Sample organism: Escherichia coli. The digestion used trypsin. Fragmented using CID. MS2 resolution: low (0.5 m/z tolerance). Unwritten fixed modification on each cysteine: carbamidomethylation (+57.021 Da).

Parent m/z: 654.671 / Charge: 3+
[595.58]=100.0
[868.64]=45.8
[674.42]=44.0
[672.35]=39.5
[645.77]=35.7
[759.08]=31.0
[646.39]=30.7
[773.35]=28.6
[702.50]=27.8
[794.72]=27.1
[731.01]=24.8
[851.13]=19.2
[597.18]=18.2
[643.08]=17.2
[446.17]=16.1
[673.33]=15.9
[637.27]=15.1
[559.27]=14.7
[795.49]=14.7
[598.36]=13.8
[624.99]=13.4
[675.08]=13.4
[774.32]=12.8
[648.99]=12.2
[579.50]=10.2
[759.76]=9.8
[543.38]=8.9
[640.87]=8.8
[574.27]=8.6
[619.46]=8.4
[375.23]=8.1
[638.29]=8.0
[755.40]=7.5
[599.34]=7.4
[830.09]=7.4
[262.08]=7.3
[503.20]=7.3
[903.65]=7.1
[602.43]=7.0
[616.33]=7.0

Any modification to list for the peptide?
Yes, it has oxidation on M3.

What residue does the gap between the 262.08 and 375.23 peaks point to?
The two peaks differ by 113.15; this matches leucine or isoleucine (L/I), residue mass 113.08.

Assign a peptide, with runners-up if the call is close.
GVM[+15.9949]AALLTPFDQQQALDK (confidence 99%)

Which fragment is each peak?
y(2) = 262.08, y(3) = 375.23, b(5) or y(4) = 446.17, b(6) = 559.27, y(5) = 574.27, y(10)²⁺ = 595.58, y(11)²⁺ = 645.77, prec-H2O³⁺ = 648.99, b(7) = 672.35, b(7) 13C = 673.33, y(12)²⁺ or y(6) = 702.50, b(8)-H2O = 755.40, y(13)²⁺ or b(14)²⁺ = 759.08, b(8) = 773.35, b(8) 13C = 774.32, y(14)²⁺ or b(15)²⁺ = 794.72, y(15)²⁺ = 830.09, b(16)²⁺ = 851.13, y(16)²⁺ = 903.65

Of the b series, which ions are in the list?
b6, b7, b8 and b16.

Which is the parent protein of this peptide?
N-acetylneuraminate lyase (nanA, P0A6L5), residues 7 to 24.

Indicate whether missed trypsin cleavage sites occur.
Zero missed sites.